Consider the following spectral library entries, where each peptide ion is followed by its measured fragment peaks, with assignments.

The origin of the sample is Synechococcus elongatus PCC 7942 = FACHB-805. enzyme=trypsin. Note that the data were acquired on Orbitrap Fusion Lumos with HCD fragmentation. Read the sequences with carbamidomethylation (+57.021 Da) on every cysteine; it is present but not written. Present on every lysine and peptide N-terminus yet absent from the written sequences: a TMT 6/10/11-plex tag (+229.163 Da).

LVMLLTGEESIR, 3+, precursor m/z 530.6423
116.071 2
120.081 6
141.066 3 int(TG-H2O)
152.107 2
157.134 2
158.093 4 y1-NH3
158.118 12
159.077 10 int(TG)
173.129 4 int(SI-CO)
175.119 23 y1
187.072 7 int(GE)
187.144 3 int(LT-CO)
201.124 8 int(SI)
203.118 4 int(VM-CO)
215.139 3 int(LT)
229.118 3
230.171 8 whole tag
231.113 5 int(VM)
263.103 4
268.166 3
269.150 2
271.177 5 y2-NH3
274.155 3
288.119 5 int(TGE)
288.203 5 y2
315.260 7 a1
316.114 2 int(GEE)
343.255 22 b1
346.140 4
358.209 4 y3-NH3
374.135 3
375.235 15 y3
376.275 2
385.136 2
403.146 2 int(GEES)
414.328 6 a2
417.180 5
441.316 2
442.323 64 b2
456.301 3
486.268 3 y4-H2O
502.267 3
504.278 21 y4
545.369 7 a3
572.358 4
573.364 100 b3
615.311 2 y5-H2O
617.363 2
633.321 12 y5
658.453 9 a4
672.332 2 y6-H2O
685.446 2
686.448 60 b4
688.398 3
690.342 48 y6
747.363 3
773.379 4 y7-H2O
775.432 6
791.390 54 y7
799.532 9 b5
801.374 5
886.463 6 y8-H2O
904.474 11 y8
999.546 2 y9-H2O
Probability correct: 99%